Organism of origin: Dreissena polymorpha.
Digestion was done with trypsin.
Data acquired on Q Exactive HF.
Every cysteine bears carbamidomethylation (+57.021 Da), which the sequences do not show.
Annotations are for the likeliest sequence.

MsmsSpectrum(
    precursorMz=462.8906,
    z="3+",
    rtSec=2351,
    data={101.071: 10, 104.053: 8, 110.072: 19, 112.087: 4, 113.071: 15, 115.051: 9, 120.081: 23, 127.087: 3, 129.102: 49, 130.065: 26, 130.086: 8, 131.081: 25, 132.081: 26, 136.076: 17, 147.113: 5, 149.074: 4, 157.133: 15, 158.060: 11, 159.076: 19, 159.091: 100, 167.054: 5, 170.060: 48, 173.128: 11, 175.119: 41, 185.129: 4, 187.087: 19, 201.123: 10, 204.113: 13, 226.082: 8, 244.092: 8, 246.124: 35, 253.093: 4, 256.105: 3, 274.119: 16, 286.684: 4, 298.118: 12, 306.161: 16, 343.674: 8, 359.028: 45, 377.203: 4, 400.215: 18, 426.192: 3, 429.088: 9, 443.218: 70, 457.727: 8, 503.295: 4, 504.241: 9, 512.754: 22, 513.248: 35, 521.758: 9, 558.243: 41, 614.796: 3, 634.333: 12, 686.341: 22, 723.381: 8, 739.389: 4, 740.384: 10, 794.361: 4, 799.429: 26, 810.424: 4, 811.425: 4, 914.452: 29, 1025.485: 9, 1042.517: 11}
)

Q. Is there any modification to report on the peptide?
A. None to report.

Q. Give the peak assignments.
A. 175.119 is y(1)+ +R, 306.161 is y(2)+ +M, 443.218 is y(3)+ +H, 558.243 is y(4)+ +D, 686.341 is y(5)+ +K, 343.674 is y(5)++, 799.429 is y(6)+ +L, 400.215 is y(6)++, 914.452 is y(7)+ +D, 457.727 is y(7)++, 1042.517 is y(8)+ +Q, 521.758 is y(8)++, 614.796 is y(9)++ +W, 159.076 is b(2)+ +AS, 426.192 is y(3)-NH3+, 1025.485 is y(8)-NH3+, 512.754 is y(8)-H2O++, 513.248 is y(8)-NH3++, 131.081 is a(2)+, 244.092 is internal QD, 246.124 is internal SW-CO, 253.093 is internal DH, 274.119 is internal SW, 101.071 is imm. Q, 104.053 is imm. M, 110.072 is imm. H, 112.087 is imm. R-NH3, 159.091 is imm. W

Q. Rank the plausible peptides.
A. ASWQDLKDHMR
Est. probability: 0.99
Next best: none found

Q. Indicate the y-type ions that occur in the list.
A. y1, y2, y3, y4, y5, y6, y7, y8 and y9.

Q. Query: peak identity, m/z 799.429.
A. For m/z 799.429, the assignment is y(6)+: the last 6 residues (LKDHMR), charge 1+.

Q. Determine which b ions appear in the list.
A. b2.